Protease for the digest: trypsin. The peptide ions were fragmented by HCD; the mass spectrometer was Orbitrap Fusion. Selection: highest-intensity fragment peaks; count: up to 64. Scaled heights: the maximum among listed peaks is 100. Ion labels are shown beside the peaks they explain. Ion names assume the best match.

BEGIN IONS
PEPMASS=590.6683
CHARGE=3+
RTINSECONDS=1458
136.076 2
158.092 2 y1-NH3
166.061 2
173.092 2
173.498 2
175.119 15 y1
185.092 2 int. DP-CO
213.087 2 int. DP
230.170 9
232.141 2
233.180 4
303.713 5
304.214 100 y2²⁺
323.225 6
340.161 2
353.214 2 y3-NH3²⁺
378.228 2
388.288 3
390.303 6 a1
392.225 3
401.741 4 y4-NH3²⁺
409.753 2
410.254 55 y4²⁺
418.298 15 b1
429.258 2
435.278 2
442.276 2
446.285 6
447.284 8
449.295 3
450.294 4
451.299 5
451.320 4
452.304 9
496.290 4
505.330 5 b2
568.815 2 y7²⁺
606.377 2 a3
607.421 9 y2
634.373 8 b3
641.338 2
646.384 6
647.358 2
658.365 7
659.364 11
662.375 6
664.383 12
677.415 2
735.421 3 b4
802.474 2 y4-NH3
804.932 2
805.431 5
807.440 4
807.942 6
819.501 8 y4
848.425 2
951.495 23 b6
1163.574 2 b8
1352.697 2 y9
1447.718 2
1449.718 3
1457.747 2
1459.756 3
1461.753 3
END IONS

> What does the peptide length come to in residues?
Its length is 10 residues.

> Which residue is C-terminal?
Arginine (R)

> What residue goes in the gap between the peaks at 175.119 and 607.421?
The spacing of 432.302 matches lysine (K) with a TMTpro tag, whose residue mass is 432.302.

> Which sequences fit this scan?
[TMTpro]-LSETTDPDK[TMTpro]R
P(correct): 99%